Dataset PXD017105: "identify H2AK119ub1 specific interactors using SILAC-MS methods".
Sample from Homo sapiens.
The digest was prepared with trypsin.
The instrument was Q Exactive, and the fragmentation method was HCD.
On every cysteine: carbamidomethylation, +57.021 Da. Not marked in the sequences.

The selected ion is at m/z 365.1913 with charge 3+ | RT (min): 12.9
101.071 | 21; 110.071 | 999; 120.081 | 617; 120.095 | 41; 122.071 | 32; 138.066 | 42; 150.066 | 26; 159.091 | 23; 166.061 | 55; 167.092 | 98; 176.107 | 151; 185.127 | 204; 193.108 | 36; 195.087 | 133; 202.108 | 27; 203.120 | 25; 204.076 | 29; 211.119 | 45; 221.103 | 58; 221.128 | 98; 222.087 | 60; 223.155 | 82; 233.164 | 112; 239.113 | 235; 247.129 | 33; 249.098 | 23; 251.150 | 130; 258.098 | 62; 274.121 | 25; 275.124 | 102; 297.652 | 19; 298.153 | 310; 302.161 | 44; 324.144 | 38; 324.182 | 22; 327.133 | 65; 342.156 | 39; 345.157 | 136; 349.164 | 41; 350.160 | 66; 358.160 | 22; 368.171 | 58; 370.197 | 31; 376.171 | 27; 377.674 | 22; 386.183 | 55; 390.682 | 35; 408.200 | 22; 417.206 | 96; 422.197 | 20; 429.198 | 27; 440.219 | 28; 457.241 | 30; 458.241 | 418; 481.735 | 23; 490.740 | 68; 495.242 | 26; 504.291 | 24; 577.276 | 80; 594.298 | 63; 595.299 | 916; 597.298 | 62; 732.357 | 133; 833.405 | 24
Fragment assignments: y1 +R[Label:13C(6)15N(4)] 185.127; y2 +C 345.157; y3 +L 458.241; y4 +H 595.299; y4++ 298.153; y5 +H 732.357; y6 +T 833.405; y6++ 417.206; y7++ +F 490.740; y6-H2O++ 408.200; y7-H2O++ 481.735; a2 233.164; internal TH-CO 211.119; internal TH-H2O 221.103; internal HL-CO 223.155; internal TH 239.113; internal HH-CO 247.129; internal HL 251.150; internal LC 274.121; internal HH 275.124; internal THH-H2O 358.160; internal FTH-H2O 368.171; internal THH 376.171; internal FTH 386.183; imm H 110.071; imm F 120.081
Best match: IFTHHLCR[Label:13C(6)15N(4)]
Probability: 0.99
Lower-ranked matches: nothing close
Intensity explained: 74% | Cleavages seen: 7 of 7 | From protein: Myb-binding protein 1A (MYBBP1A, Q9BQG0) | Organism: Homo sapiens